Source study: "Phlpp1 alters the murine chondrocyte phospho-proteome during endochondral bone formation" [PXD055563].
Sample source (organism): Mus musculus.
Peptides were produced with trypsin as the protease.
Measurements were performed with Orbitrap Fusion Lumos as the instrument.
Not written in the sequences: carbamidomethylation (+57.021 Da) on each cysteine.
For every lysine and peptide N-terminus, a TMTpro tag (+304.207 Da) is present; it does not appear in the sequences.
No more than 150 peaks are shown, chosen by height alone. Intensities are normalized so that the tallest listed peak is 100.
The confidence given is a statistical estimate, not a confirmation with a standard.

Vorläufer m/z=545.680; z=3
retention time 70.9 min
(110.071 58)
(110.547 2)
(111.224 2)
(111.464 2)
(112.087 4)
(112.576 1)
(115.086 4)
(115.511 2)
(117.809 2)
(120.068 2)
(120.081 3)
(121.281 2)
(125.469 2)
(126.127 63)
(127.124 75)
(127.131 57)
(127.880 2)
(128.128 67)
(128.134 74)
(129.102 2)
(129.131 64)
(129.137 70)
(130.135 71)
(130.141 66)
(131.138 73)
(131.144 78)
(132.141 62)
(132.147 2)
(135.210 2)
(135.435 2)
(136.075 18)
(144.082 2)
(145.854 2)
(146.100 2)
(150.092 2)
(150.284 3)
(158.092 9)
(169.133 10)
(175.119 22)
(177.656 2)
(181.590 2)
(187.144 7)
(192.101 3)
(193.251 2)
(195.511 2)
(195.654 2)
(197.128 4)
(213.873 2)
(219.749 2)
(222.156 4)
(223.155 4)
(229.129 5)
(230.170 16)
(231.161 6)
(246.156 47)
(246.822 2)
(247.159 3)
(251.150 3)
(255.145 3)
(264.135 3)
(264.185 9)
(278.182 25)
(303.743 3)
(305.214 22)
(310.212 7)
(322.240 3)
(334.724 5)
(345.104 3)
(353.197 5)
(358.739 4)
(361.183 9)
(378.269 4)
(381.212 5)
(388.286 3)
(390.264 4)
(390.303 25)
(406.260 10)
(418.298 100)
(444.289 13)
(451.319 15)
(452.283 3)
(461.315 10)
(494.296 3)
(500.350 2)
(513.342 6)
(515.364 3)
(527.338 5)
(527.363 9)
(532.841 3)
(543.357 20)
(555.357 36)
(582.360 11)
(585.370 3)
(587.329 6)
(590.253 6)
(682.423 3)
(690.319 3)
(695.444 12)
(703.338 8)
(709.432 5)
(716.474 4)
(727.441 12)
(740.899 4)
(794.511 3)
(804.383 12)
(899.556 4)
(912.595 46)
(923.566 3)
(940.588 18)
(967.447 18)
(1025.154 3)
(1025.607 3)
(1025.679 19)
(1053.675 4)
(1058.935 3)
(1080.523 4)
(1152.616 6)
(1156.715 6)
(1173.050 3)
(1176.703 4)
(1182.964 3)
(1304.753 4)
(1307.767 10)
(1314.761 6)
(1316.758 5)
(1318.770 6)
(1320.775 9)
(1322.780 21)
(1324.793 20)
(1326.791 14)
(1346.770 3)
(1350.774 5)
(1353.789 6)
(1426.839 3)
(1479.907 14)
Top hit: RVPSPVLMK
Reliability: very likely
Lower-ranked matches: none
Modifications: only the fixed ones
Elemental formula: C62[13C]14H133N15[15N]4O17S
Calculated monoisotopic mass: 1634.0199 Da
Intensity explained: 56%
Bond coverage: 5 of 8
Residues whose order the peaks leave open: V2-P5
What each peak is:
131.144	reporter
127.124	reporter
128.134	reporter
131.138	reporter
130.135	reporter
129.137	reporter
128.128	reporter
130.141	reporter
129.131	reporter
126.127	reporter
132.141	reporter
127.131	reporter
912.595	a_6
305.214	intact tag
543.357	b_2-NH3
1025.679	a_7
940.588	b_6
451.319	y_1
727.441	b_4-NH3
695.444	y_3
582.360	y_2
461.315	b_1
231.161	b_1(2+)
1156.715	y_8-H2O
527.338	b_7(2+)
112.087	imm(R-NH3)
1053.675	b_7
794.511	y_4
923.566	b_6-NH3
132.147	reporter